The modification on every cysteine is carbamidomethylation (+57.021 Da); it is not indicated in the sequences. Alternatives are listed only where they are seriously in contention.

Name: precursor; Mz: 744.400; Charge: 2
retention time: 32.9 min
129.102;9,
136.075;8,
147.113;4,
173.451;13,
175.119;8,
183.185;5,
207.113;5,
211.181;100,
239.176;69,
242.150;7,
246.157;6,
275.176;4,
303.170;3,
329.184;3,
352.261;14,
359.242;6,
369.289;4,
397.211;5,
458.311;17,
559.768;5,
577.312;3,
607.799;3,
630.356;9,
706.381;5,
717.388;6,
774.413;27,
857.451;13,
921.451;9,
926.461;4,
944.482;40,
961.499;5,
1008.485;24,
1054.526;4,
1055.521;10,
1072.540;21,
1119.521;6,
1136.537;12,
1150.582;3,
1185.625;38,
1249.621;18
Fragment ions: {"y1": 175.12, "y2": 246.16, "y3": 359.24, "y4": 458.31, "y6": 630.36, "y7": 717.39, "y8": 774.41, "y9": 921.45, "y10": 1008.49, "y11": 1136.54, "y12": 1249.62, "b2": 239.18, "b3": 352.26, "y9-CH4SO": 857.45, "y10-CH4SO": 944.48, "y11-CH4SO": 1072.54, "y11-NH3": 1119.52, "y11-H2O++": 559.77, "y12-CH4SO": 1185.63, "a2": 211.18, "internal LQ": 242.15, "internal LQS": 329.18}
Assignment: (+26)-VILQSM(ox)GSGDVLAR, probability 0.85
PTMs: an acetaldehyde adduct on the N-terminus and oxidation on M6
Calculated mass: 1486.7814 Da
Explained intensity: 82%
Source protein: ABC transporter, solute-binding protein (HMPREF0397_0709, D5RBX4)
Protein positions: 66-79
Species: Fusobacterium nucleatum
Precursor neutral mass: 1486.785 Da

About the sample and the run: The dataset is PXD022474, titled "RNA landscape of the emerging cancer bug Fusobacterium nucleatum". The material is from Fusobacterium nucleatum subsp. nucleatum ATCC 23726. Sample details: strain: ATCC 23726. The sample was digested using trypsin. Fragmentation was carried out by HCD, with Orbitrap Fusion as the instrument.